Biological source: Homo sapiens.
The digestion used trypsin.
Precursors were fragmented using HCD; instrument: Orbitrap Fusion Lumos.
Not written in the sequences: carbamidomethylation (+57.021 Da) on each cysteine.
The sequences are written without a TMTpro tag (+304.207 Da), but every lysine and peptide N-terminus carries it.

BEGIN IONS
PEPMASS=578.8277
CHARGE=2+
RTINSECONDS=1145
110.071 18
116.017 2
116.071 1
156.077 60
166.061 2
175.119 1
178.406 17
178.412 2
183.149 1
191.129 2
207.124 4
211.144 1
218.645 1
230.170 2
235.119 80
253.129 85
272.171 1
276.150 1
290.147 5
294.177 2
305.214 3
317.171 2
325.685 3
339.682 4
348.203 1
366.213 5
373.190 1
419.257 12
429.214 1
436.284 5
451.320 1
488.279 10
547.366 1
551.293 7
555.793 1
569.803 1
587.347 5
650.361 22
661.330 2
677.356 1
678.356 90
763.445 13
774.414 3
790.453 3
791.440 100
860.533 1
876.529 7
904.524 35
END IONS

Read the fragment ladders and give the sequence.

The precursor ion (m/z 578.8277, charge 2+) has a neutral mass of 1155.641 Da.

In the y series, reading runs from the C-terminus and begins at water plus a proton (19.018):
y1 156.077: +137.059 = H
y2 253.129: +97.052 = P
y3 366.213: +113.084 = L/I
Between the last y ion and the whole peptide (MH+): 790.44 = a gap, left open

b ladder, starting at 1.007 for a proton, read from the N-terminus:
b1 419.257: +418.250 = N with the terminal +304.21
b3 678.356: +259.099 = possibly C(+57.02) + V, or M + Q
b4 791.440: +113.084 = L/I
b5 904.524: +113.084 = L/I
Last b -> MH+ - H2O (whole peptide): 234.11 = possibly A + Y, or F + S, or H + P

Together the steps give N(259.099 Da)LLPH, with each open stretch written as its mass. Each L may be isoleucine.

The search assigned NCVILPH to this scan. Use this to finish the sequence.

259.099 Da is C(+57.02)V, whose residues add up to 259.099.
Its calculated mass is 1155.640 Da, and the precursor gives 1155.641.

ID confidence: secure, 98%
Peaks accounted for: 791.440 [b4+], 678.356 [b3+], 253.129 [y2+], 235.119 [y2-H2O+], 156.077 [y1+], 904.524 [b5+], 650.361 [a3+], 110.071 [imm. H], 763.445 [a4+], 419.257 [b1+], 876.529 [a5+], 551.293 [a2+], 366.213 [y3+], 305.214 [cleaved tag], 774.414 [b4-NH3+], 661.330 [b3-NH3+], 348.203 [y3-H2O+], 211.144 [internal LP], 183.149 [internal LP-CO], 373.190 [internal CVI]